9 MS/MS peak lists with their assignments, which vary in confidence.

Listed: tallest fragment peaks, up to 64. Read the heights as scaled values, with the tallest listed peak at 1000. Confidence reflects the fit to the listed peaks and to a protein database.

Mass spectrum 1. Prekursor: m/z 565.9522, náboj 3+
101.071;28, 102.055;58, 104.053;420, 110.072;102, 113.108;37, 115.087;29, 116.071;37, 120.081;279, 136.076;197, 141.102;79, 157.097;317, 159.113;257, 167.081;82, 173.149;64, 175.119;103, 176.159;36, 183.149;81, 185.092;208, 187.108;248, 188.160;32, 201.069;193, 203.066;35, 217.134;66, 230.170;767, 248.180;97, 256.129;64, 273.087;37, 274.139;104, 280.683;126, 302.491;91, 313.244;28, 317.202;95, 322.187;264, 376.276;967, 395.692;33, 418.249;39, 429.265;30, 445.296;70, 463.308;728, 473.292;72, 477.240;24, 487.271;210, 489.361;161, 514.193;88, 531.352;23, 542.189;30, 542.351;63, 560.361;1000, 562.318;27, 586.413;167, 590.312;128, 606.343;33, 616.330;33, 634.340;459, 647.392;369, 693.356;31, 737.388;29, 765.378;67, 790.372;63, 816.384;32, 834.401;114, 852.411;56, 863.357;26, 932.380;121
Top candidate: [TMT6plex]-STS[Phospho]FMSVSPSK[TMT6plex], probability 0.95
Formula: C65[13C]8H121N14[15N]2O25PS
Theoretical neutral mass: 1694.8356 Da
Cleavages seen: 7 of 10
Marked peaks:
101.071;28 "unknown", 102.055;58 "unknown", 104.053;420 "imm. M", 110.072;102 "unknown", 113.108;37 "unknown", 115.087;29 "unknown", 116.071;37 "unknown", 120.081;279 "imm. F", 136.076;197 "unknown", 141.102;79 "unknown", 157.097;317 "internal-SP-CO", 159.113;257 "internal-SV-CO", 167.081;82 "internal-SP-H2O", 173.149;64 "unknown", 175.119;103 "unknown", 176.159;36 "unknown", 183.149;81 "unknown", 185.092;208 "internal-SP", 187.108;248 "internal-SV", 188.160;32 "unknown", 201.069;193 "unknown", 203.066;35 "unknown", 217.134;66 "unknown", 230.170;767 "intact tag", 248.180;97 "unknown", 256.129;64 "internal-SVS-H2O", 273.087;37 "unknown", 274.139;104 "internal-SVS", 280.683;126 "y3++", 302.491;91 "unknown", 313.244;28 "unknown", 317.202;95 "b1", 322.187;264 "unknown", 376.276;967 "y1", 395.692;33 "unknown", 418.249;39 "b2", 429.265;30 "unknown", 445.296;70 "y2-H2O", 463.308;728 "y2", 473.292;72 "unknown", 477.240;24 "unknown", 487.271;210 "b3-H3PO4", 489.361;161 "unknown", 514.193;88 "unknown", 531.352;23 "unknown", 542.189;30 "unknown", 542.351;63 "y3-H2O", 560.361;1000 "y3", 562.318;27 "unknown", 586.413;167 "unknown", 590.312;128 "unknown", 606.343;33 "unknown", 616.330;33 "unknown", 634.340;459 "b4-H3PO4", 647.392;369 "y4", 693.356;31 "unknown", 737.388;29 "unknown", 765.378;67 "b5-H3PO4", 790.372;63 "unknown", 816.384;32 "unknown", 834.401;114 "unknown", 852.411;56 "b6-H3PO4", 863.357;26 "b5", 932.380;121 "b6-H2O"

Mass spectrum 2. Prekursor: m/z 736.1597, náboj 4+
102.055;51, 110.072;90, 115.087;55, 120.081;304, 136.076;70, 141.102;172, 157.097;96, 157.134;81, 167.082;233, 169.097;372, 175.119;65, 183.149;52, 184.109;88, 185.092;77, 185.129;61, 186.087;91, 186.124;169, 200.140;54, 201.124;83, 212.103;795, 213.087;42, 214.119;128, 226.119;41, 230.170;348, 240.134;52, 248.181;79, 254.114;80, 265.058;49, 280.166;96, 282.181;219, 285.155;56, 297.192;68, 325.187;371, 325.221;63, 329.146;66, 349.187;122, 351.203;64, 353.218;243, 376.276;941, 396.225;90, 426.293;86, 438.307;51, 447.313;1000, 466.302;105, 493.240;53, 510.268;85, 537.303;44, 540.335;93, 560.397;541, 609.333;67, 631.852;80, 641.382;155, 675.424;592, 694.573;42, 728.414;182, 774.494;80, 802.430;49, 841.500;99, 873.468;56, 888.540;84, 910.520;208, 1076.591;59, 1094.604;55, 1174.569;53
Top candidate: no confident match

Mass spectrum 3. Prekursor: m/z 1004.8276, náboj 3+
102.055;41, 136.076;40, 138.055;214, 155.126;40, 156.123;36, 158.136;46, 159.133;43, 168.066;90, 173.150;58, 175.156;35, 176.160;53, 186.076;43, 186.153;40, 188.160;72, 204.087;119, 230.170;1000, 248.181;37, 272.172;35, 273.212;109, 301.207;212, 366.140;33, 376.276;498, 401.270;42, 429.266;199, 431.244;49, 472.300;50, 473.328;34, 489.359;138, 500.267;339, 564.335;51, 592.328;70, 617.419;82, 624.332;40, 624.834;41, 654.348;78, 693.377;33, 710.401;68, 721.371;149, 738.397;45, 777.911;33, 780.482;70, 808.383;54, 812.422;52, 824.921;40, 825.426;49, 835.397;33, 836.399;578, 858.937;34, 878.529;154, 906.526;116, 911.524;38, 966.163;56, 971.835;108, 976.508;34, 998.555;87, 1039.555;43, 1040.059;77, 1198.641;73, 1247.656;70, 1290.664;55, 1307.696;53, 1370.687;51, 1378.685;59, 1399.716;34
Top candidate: [TMT6plex]-AQYEDIANRS[Phospho]RAEAESMYQIK[TMT6plex] at M+1, probability 0.95
Formula: C120[13C]8H206N33[15N]2O44PS
Theoretical neutral mass: 3010.4625 Da
Cleavages seen: 14 of 20
Marked peaks:
102.055;41 "imm. E", 136.076;40 "imm. Y", 138.055;214 "unknown", 155.126;40 "unknown", 156.123;36 "unknown", 158.136;46 "unknown", 159.133;43 "unknown", 168.066;90 "unknown", 173.150;58 "unknown", 175.156;35 "unknown", 176.160;53 "unknown", 186.076;43 "unknown", 186.153;40 "unknown", 188.160;72 "unknown", 204.087;119 "unknown", 230.170;1000 "intact tag", 248.181;37 "unknown", 272.172;35 "unknown", 273.212;109 "a1", 301.207;212 "b1", 366.140;33 "unknown", 376.276;498 "y1", 401.270;42 "a2", 429.266;199 "b2", 431.244;49 "unknown", 472.300;50 "unknown", 473.328;34 "unknown", 489.359;138 "y2", 500.267;339 "unknown", 564.335;51 "a3", 592.328;70 "b3", 617.419;82 "y3", 624.332;40 "unknown", 624.834;41 "unknown", 654.348;78 "unknown", 693.377;33 "a4", 710.401;68 "unknown", 721.371;149 "b4", 738.397;45 "unknown", 777.911;33 "y11++", 780.482;70 "y4", 808.383;54 "unknown", 812.422;52 "y12-H3PO4++", 824.921;40 "unknown", 825.426;49 "unknown", 835.397;33 "unknown", 836.399;578 "b5", 858.937;34 "unknown", 878.529;154 "unknown", 906.526;116 "unknown", 911.524;38 "y5", 966.163;56 "unknown", 971.835;108 "prec-H3PO4+++", 976.508;34 "unknown", 998.555;87 "y6", 1039.555;43 "y16-H3PO4++", 1040.059;77 "y16-H3PO4++ isotope", 1198.641;73 "y8", 1247.656;70 "unknown", 1290.664;55 "b9", 1307.696;53 "unknown", 1370.687;51 "unknown", 1378.685;59 "unknown", 1399.716;34 "unknown"

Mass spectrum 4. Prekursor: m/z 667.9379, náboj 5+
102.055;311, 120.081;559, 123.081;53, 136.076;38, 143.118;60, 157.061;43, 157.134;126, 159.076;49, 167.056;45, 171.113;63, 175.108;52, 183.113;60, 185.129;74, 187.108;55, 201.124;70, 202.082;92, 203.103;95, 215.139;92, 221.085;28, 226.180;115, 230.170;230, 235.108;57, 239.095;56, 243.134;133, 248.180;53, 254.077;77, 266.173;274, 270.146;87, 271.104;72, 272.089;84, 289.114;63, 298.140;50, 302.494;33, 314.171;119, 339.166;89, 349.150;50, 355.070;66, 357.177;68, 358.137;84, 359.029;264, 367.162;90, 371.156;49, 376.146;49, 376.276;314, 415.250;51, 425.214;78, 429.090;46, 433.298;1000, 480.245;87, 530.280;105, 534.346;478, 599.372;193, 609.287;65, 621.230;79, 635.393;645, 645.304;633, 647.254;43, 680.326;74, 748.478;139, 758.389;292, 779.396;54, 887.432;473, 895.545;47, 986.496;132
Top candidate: unknown

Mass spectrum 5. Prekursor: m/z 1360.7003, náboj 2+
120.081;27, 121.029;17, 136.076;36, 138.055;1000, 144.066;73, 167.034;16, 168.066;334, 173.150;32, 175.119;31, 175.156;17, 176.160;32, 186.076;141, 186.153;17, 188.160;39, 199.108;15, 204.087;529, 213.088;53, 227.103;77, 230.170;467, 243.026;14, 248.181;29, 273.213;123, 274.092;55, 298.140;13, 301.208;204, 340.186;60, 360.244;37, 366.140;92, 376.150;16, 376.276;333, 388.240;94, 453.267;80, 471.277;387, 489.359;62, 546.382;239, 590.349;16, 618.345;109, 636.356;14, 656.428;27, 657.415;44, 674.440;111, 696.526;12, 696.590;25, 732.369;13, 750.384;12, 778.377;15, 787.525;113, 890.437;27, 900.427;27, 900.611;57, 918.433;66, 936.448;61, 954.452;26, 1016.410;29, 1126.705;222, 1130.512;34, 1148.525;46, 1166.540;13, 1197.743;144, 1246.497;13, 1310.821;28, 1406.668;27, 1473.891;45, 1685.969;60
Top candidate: none found

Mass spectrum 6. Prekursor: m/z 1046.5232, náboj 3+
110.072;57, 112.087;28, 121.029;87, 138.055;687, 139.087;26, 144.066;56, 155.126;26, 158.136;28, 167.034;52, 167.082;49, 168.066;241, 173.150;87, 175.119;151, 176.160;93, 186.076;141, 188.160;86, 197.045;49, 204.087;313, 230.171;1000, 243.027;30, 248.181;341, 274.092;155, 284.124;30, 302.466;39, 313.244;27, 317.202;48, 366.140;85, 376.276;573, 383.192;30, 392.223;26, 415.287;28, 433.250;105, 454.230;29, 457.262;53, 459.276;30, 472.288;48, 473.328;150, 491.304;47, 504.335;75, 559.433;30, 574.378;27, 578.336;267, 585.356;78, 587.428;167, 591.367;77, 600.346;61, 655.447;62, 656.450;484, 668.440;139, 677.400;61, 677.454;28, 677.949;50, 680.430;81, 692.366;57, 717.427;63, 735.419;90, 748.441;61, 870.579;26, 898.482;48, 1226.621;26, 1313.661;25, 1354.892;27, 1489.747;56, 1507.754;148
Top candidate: no peptide assigned

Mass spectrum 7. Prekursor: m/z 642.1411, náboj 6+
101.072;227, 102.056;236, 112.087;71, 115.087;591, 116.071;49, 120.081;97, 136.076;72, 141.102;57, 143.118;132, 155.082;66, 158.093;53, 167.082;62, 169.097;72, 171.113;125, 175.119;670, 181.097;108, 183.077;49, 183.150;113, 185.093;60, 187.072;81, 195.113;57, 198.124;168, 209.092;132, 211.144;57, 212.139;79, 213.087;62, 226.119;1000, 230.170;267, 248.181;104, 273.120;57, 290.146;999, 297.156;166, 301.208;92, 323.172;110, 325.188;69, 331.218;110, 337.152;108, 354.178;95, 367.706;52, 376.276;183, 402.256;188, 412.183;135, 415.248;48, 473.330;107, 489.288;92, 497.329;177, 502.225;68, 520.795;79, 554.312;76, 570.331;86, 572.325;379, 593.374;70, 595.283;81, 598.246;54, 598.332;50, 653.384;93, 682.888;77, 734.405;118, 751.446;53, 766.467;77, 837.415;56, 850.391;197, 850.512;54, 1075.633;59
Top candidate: none found

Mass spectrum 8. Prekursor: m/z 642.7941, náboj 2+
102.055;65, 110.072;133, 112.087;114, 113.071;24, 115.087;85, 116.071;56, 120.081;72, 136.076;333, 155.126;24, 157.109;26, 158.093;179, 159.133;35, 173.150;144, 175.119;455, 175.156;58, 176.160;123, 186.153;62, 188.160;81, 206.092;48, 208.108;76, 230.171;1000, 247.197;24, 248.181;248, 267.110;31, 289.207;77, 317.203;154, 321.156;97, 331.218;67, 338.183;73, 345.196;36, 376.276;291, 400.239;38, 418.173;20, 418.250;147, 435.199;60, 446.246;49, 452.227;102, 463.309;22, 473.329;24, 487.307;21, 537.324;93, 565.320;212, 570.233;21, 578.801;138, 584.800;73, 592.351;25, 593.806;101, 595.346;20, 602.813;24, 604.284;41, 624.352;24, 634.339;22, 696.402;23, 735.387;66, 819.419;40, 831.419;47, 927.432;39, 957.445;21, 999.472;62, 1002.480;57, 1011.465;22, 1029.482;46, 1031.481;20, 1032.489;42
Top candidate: [TMT6plex]-STFS[Phospho]TNYR, probability 0.65; alternatively [TMT6plex]-STFST[Phospho]NYR, probability 0.30
The site of the modification is ambiguous.
Marked peaks for the leading candidate:
102.055;65 "unknown", 110.072;133 "unknown", 112.087;114 "imm. R-NH3", 113.071;24 "unknown", 115.087;85 "unknown", 116.071;56 "unknown", 120.081;72 "imm. F", 136.076;333 "imm. Y", 155.126;24 "unknown", 157.109;26 "y1-H2O", 158.093;179 "y1-NH3", 159.133;35 "unknown", 173.150;144 "unknown", 175.119;455 "y1", 175.156;58 "unknown", 176.160;123 "unknown", 186.153;62 "unknown", 188.160;81 "unknown", 206.092;48 "unknown", 208.108;76 "unknown", 230.171;1000 "intact tag", 247.197;24 "unknown", 248.181;248 "unknown", 267.110;31 "unknown", 289.207;77 "a1", 317.203;154 "b1", 321.156;97 "y2-NH3", 331.218;67 "unknown", 338.183;73 "y2", 345.196;36 "unknown", 376.276;291 "unknown", 400.239;38 "b2-H2O", 418.173;20 "unknown", 418.250;147 "b2", 435.199;60 "y3-NH3", 446.246;49 "unknown", 452.227;102 "y3", 463.309;22 "unknown", 473.329;24 "unknown", 487.307;21 "unknown", 537.324;93 "a3", 565.320;212 "b3", 570.233;21 "unknown", 578.801;138 "unknown", 584.800;73 "unknown", 592.351;25 "unknown", 593.806;101 "prec-H3PO4++", 595.346;20 "unknown", 602.813;24 "unknown", 604.284;41 "unknown", 624.352;24 "unknown", 634.339;22 "b4-H3PO4", 696.402;23 "unknown", 735.387;66 "b5-H3PO4", 819.419;40 "unknown", 831.419;47 "unknown", 927.432;39 "unknown", 957.445;21 "unknown", 999.472;62 "unknown", 1002.480;57 "unknown", 1011.465;22 "unknown", 1029.482;46 "unknown", 1031.481;20 "unknown", 1032.489;42 "unknown"

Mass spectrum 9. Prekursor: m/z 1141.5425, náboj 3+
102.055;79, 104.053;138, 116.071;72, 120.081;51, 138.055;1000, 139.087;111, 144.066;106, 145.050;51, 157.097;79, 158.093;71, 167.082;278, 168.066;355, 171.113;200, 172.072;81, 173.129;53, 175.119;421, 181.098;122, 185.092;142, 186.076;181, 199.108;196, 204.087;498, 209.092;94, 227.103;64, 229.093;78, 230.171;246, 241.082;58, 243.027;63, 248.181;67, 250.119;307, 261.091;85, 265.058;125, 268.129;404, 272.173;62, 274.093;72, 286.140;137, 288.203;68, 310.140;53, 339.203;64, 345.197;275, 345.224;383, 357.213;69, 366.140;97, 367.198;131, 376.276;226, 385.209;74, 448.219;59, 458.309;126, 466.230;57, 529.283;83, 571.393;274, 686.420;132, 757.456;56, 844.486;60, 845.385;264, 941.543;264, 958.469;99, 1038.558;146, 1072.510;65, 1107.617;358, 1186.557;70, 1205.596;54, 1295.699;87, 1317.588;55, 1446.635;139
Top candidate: [TMT6plex]-DPSSNDINGGMEPTPSTVSTPS[Phospho]PSADLLGLR at M+1, probability 0.98
Formula: C137[13C]4H231N37[15N]O56PS
Theoretical neutral mass: 3420.5959 Da
Cleavages seen: 18 of 30
Marked peaks:
102.055;79 "imm. E", 104.053;138 "imm. M", 116.071;72 "unknown", 120.081;51 "unknown", 138.055;1000 "unknown", 139.087;111 "unknown", 144.066;106 "unknown", 145.050;51 "unknown", 157.097;79 "unknown", 158.093;71 "y1-NH3", 167.082;278 "unknown", 168.066;355 "unknown", 171.113;200 "unknown", 172.072;81 "unknown", 173.129;53 "unknown", 175.119;421 "y1", 181.098;122 "unknown", 185.092;142 "unknown", 186.076;181 "unknown", 199.108;196 "unknown", 204.087;498 "unknown", 209.092;94 "unknown", 227.103;64 "unknown", 229.093;78 "internal-NGG", 230.171;246 "intact tag", 241.082;58 "unknown", 243.027;63 "unknown", 248.181;67 "unknown", 250.119;307 "unknown", 261.091;85 "unknown", 265.058;125 "unknown", 268.129;404 "internal-TPS-H2O", 272.173;62 "unknown", 274.093;72 "unknown", 286.140;137 "internal-TPS", 288.203;68 "y2", 310.140;53 "unknown", 339.203;64 "unknown", 345.197;275 "b1", 345.224;383 "y3", 357.213;69 "unknown", 366.140;97 "unknown", 367.198;131 "unknown", 376.276;226 "unknown", 385.209;74 "internal-PSTV", 448.219;59 "unknown", 458.309;126 "y4", 466.230;57 "unknown", 529.283;83 "b3", 571.393;274 "y5", 686.420;132 "y6", 757.456;56 "y7", 844.486;60 "y8", 845.385;264 "b6", 941.543;264 "y9", 958.469;99 "b7", 1038.558;146 "unknown", 1072.510;65 "b8", 1107.617;358 "y11-H3PO4", 1186.557;70 "b10", 1205.596;54 "y11", 1295.699;87 "y13-H3PO4", 1317.588;55 "b11", 1446.635;139 "b12"

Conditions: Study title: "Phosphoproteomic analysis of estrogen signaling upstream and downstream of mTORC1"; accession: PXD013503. Sample source (organism): Homo sapiens. Recorded on Q Exactive.